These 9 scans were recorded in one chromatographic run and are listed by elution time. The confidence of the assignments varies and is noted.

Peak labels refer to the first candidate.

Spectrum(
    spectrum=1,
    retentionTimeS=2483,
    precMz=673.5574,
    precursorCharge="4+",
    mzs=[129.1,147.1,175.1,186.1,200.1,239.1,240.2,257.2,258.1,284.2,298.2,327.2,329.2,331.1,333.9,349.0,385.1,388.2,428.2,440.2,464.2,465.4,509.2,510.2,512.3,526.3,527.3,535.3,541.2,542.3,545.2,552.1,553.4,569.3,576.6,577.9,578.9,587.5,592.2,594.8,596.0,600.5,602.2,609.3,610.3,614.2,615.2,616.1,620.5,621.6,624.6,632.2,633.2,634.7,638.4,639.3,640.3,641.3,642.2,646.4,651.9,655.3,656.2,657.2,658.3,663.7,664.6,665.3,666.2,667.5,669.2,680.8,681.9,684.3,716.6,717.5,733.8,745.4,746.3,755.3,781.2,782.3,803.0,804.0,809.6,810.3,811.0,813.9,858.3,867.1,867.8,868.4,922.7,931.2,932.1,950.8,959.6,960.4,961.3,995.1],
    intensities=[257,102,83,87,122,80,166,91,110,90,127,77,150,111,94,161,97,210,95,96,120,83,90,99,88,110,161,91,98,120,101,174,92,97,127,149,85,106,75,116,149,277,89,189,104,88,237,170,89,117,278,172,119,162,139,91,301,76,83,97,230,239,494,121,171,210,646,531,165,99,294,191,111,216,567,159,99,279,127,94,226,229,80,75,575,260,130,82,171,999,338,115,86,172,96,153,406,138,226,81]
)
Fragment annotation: 867.1 y16(2+), 809.6 y15(2+), 716.6 y13(2+) or y21(3+), 959.6 y18(2+), 640.3 y18(3+), 781.2 y14(2+), 684.3 b7-H2O, 931.2 y17(2+), 329.2 b3, 200.1 b2, 542.3 y5, 147.1 y1, 755.3 b8-H2O, 995.1 y19(2+), 327.2 y6-H2O(2+)
Sequences that fit:
1. QAEQSSAAGQDGEAGRMDTEEARPAK at M+1 (very strong, 99%)
Intensity explained: 24%
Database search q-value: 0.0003
Protein's organism: Mus musculus
Measured neutral mass: 2690.200 Da (M+1 peak)

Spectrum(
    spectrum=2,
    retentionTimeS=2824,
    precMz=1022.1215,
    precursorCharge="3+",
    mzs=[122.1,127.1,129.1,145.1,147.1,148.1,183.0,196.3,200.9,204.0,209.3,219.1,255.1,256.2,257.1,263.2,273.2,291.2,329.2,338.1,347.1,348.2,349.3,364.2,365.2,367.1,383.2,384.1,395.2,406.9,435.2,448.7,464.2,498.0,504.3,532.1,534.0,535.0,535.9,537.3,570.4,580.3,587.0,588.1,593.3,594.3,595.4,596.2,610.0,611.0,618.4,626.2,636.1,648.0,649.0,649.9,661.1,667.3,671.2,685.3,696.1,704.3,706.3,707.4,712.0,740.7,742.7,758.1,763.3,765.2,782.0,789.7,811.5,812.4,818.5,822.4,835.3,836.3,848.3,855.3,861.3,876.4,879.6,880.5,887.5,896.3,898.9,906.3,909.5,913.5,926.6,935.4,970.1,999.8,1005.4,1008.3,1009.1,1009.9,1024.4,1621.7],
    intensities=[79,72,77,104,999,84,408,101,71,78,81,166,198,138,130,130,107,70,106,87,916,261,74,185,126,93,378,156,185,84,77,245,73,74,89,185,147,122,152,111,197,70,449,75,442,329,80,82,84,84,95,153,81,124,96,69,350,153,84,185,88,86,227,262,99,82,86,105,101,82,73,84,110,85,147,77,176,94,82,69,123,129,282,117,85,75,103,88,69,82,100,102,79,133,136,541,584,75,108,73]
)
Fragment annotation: nothing assigned
Sequences that fit: none found
Measured neutral mass: 3063.343 Da

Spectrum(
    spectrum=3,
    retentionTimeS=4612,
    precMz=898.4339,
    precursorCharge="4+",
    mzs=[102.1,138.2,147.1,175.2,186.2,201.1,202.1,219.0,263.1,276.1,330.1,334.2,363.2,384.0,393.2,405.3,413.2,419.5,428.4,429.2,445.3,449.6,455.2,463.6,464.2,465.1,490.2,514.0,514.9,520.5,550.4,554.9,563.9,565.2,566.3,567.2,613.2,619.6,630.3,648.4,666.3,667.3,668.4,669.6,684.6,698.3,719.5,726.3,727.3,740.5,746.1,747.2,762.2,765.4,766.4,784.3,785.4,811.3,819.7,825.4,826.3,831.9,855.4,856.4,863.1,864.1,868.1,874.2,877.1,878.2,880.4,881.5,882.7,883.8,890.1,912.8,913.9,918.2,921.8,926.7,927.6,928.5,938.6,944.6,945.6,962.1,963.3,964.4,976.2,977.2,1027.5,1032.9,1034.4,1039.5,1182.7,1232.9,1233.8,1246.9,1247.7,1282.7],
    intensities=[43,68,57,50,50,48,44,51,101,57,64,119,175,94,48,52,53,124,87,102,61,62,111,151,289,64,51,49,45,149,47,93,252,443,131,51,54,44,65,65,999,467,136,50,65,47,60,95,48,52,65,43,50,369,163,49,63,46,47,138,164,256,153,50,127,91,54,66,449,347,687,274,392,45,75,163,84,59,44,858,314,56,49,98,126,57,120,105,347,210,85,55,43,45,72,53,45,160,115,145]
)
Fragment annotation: 666.3 y6, 926.7 b17(2+) or b9, 880.4 y8, 667.3 y6 iso1, 565.2 y5, 765.4 y7, 976.2 b18(2+) or b28(3+), 464.2 y4, 881.5 y8 iso1, 831.9 b24(3+), 563.9 b11(2+), 363.2 y3, 912.8 y26(3+), 1246.9 b24(2+), 855.4 b8, 463.6 b9(2+), 520.5 b10(2+), 1282.7 b25(2+), 334.2 y6(2+), 428.4 b8(2+), 1027.5 y9, 1182.7 b23(2+), 648.4 y6-H2O, 465.1 y4 iso1, 276.1 y2, 856.4 b8 iso1, 175.2 y1, 784.3 b7, 1039.5 b10
Sequences that fit:
1. TERPVNSAALSPN(deam)YDHVVLGGGQEAM(ox)DVTTTSTR (weak, 55%)
2. TERPVNSAALSPNYDHVVLGGGQEAM(ox)DVTTTSTR at M+1 (very weak, 25%)
3. TERPVNSAALSPNYDHVVLGGGQ(deam)EAM(ox)DVTTTSTR (very weak, 5%)
Protein's organism: Mus musculus
Measured neutral mass: 3589.706 Da

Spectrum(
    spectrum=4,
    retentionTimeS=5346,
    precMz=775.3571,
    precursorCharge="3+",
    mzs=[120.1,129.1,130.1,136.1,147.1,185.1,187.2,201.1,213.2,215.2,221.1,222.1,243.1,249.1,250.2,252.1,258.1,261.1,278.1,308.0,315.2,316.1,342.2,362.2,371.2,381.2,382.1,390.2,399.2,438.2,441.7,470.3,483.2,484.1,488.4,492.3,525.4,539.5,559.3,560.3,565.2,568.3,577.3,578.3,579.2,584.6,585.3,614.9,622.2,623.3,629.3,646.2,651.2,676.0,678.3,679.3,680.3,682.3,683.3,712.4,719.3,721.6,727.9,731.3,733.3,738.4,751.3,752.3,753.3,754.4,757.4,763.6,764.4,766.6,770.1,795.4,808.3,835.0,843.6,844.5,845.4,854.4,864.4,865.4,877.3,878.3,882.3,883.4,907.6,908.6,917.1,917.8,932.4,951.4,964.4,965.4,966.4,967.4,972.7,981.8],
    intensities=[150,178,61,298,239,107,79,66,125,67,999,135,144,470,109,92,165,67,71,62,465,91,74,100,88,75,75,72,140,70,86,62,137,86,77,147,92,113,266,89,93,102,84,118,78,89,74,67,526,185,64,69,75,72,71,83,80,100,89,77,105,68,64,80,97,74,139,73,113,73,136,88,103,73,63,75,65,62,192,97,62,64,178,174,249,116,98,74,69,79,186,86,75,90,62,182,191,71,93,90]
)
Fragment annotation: 221.1 a2, 249.1 b2, 315.2 y3, 136.1 immonium Y, 559.3 y5, 877.3 y8, 147.1 y1, 843.6 y15(2+), 917.1 y16(2+), 129.1 y1-H2O, 120.1 immonium F, 578.3 y11(2+), 878.3 y8 iso1, 719.3 y6, 362.2 b3, 560.3 y5 iso1, 763.6 y14(2+), 585.3 b9(2+)
Sequences that fit:
1. TFLEFC(cam)KENGGYTGC(cam)PFPAK at M+1 (very strong, 99%)
Intensity explained: 35%
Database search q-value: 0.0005
Protein's organism: Mus musculus
Measured neutral mass: 2323.049 Da (M+1 peak)

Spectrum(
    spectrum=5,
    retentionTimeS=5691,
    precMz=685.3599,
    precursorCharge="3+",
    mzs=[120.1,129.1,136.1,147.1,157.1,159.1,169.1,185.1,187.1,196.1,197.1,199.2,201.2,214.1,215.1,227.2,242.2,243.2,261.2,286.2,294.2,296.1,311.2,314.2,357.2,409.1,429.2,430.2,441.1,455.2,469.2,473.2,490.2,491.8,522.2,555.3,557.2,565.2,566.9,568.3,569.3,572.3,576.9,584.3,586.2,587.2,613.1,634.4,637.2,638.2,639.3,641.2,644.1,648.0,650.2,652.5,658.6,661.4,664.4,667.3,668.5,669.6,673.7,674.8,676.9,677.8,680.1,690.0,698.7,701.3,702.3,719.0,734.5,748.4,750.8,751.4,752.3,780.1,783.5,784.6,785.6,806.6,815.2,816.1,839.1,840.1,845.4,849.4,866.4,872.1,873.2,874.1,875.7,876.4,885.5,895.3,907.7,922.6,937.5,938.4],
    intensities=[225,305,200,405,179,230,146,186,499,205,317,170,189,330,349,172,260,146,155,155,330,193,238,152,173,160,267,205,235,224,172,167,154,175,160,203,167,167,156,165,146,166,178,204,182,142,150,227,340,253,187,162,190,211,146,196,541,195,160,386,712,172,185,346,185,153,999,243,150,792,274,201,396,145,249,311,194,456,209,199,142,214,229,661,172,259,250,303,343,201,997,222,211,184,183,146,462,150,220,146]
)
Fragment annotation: nothing assigned
Sequences that fit: no peptide assigned
Measured neutral mass: 2053.058 Da

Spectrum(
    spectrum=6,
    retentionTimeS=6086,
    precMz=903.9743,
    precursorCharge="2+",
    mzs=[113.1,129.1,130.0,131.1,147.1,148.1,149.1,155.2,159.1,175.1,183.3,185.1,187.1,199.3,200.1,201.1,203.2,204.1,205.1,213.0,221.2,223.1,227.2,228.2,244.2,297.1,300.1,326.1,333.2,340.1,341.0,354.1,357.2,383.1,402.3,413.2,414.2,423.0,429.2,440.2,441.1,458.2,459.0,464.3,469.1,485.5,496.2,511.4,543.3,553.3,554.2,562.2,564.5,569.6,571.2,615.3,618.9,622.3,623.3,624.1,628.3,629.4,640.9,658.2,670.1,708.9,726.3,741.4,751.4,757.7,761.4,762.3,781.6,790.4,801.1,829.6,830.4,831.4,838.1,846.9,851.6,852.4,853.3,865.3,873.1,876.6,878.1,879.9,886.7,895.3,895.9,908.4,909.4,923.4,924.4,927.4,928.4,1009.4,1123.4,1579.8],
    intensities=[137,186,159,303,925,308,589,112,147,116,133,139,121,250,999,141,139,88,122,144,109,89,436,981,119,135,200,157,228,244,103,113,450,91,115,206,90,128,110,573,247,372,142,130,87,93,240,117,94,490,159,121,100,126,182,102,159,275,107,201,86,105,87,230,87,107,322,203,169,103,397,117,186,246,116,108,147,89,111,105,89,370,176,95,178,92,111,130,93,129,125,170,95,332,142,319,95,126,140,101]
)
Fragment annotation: 227.2 b2, 852.4 y8, 923.4 y9, 622.3 y6, 199.3 a2, 790.4 y14(2+), 340.1 b3, 853.3 y8 iso1, 751.4 y7, 159.1 immonium W, 924.4 y9 iso1, 175.1 y1, 402.3 y4, 623.3 y6 iso1, 1579.8 y14, 640.9 y12(2+)
Sequences that fit:
1. LLLWTQQATEGYAGVR at M+1 (very weak, 30%)
2. LLLWTQQ(deam)ATEGYAGVR (very weak, 15%)
3. LLLWTQ(deam)QATEGYAGVR (very weak, 10%)
Measured neutral mass: 1805.934 Da (M+1 peak)

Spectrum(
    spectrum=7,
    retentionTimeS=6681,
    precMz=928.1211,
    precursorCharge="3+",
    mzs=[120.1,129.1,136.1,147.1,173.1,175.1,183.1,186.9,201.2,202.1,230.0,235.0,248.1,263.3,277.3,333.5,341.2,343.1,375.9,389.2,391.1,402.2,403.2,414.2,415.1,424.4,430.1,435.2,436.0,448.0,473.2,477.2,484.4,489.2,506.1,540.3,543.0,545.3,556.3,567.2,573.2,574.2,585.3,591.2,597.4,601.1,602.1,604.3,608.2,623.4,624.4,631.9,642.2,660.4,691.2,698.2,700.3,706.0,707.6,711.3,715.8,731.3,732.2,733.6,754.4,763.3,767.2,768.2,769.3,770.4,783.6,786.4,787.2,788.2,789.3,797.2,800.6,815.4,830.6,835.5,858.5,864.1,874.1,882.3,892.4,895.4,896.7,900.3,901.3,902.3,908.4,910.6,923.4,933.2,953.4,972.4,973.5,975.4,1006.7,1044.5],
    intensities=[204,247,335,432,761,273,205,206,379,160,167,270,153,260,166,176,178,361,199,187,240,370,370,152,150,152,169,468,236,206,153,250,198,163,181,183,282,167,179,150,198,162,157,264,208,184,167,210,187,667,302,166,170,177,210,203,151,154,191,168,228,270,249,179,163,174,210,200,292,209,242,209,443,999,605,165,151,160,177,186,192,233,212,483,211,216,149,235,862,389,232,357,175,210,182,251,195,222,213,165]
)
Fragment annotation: nothing assigned
Sequences that fit: unassigned
Measured neutral mass: 2781.341 Da

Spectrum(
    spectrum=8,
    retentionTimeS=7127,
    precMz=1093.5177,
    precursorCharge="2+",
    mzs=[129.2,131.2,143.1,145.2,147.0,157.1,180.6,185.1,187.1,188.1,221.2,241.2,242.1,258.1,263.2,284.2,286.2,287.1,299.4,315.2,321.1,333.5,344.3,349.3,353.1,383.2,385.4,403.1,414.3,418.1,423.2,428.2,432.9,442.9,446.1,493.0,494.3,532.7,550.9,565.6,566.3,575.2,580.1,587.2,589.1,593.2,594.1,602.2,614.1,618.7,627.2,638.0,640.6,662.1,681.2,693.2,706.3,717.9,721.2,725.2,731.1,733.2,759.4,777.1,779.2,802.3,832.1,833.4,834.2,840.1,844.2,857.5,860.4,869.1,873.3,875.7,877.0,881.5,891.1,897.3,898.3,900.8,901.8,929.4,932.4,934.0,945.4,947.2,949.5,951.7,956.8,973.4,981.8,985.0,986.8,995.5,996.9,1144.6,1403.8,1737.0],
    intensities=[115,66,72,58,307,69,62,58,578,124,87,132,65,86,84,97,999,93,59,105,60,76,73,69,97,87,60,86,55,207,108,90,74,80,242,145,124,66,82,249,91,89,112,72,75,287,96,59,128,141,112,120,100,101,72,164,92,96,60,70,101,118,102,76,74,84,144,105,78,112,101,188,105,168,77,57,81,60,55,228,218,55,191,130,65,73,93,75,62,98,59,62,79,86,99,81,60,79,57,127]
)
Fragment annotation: 286.2 b3, 187.1 b2, 147.0 y1, 897.3 y8, 693.2 y6, 493.0 y4, 129.2 y1-H2O, 580.1 y5, 840.1 y7, 315.2 y3-H2O, 258.1 a3 or y2-H2O, 802.3 a9, 949.5 a10, 385.4 b4
Sequences that fit:
1. DAVVPSGGFFPTIGM(ox)LSC(cam)GEK at M+1 (very strong, 98%)
Intensity explained: 27%
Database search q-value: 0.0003
Protein's organism: Mus musculus
Measured neutral mass: 2185.021 Da (M+1 peak)

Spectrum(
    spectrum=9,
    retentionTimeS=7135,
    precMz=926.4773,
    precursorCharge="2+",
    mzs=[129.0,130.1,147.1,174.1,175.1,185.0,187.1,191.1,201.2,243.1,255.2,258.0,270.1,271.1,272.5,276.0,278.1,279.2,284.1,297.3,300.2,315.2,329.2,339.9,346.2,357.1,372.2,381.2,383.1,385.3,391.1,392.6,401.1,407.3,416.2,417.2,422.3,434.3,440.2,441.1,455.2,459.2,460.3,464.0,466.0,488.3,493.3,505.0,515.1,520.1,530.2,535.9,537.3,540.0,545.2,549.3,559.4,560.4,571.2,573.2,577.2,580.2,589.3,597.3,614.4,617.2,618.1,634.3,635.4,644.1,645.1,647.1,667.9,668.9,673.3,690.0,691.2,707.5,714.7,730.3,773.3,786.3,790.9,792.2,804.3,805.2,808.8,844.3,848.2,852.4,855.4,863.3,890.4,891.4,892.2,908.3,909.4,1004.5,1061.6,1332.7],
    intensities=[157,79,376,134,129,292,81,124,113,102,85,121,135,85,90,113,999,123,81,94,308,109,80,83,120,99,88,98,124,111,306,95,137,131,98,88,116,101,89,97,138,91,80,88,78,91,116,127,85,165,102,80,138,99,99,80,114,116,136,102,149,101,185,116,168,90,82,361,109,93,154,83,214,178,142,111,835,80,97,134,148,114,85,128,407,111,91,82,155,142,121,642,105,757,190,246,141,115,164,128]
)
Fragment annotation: 278.1 b2, 691.2 y6, 891.4 y8, 804.3 y7, 147.1 y1, 634.3 y5, 391.1 b3, 520.1 b4, 1061.6 y10, 577.2 b5, 773.3 b7-H2O, 537.3 y4, 1332.7 y13, 422.3 y3, 1004.5 y9, 786.3 y7-H2O, 805.2 y7 iso1, 635.4 y5 iso1, 549.3 a5
Sequences that fit:
1. SW(kyn)IEGLTGLSIGPDFQK (strong, 90%)
Intensity explained: 36%
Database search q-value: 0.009
Protein's organism: Mus musculus
Measured neutral mass: 1850.940 Da

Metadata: Sampled organism(s): Mus musculus. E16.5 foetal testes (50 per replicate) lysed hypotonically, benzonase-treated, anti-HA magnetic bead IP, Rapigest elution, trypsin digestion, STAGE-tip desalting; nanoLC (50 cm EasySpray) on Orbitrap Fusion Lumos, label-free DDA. Proteolysis was carried out with trypsin. The mass spectrometer used was Orbitrap Fusion Lumos, with HCD as the fragmentation method. Expect fragment mass errors of up to 0.5 m/z.